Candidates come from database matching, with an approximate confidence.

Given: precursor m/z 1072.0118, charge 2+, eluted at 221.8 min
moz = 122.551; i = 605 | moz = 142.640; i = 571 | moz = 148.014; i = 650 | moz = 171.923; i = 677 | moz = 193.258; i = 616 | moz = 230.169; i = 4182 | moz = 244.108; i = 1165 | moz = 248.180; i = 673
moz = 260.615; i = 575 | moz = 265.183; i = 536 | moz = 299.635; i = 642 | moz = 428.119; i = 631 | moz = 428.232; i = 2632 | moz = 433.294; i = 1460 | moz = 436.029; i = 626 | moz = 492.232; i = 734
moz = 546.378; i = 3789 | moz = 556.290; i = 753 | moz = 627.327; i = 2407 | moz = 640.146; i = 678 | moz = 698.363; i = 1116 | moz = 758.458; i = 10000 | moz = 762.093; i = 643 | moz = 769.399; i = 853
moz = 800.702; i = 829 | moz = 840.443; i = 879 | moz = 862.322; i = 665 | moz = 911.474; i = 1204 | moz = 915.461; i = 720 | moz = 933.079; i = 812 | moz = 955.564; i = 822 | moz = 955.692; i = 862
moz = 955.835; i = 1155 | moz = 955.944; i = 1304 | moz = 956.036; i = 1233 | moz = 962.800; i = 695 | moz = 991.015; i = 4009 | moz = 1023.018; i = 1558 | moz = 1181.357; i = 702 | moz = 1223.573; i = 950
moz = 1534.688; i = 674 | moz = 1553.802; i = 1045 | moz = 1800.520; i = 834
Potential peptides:
#1 (+229.16)-M(+15.99)DGAAAAAAAGS(+79.97)DPDLGK(+229.16), possible, 60%
Neutral mass: 2142.009 Da
Marked peaks: 433.29 is y2+; 546.38 is y3+; 758.46 is y5+; 492.23 is b2+; 1553.80 is y16-H3PO4+; 428.23 is b2-CH4SO+; 556.29 is b4-CH4SO+; 627.33 is b5-CH4SO+; 698.36 is b6-CH4SO+; 769.40 is b7-CH4SO+; 840.44 is b8-CH4SO+; 911.47 is b9-CH4SO+; 1023.02 is precursor-H3PO4++; 230.17 is intact tag

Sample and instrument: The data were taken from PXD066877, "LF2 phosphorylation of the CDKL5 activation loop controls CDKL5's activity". The sample material stems from Chlamydomonas reinhardtii. Sample details: method: TMT 6-plex, Q Exactive Plus. Proteins were proteolysed with trypsin. Fragmentation type: HCD.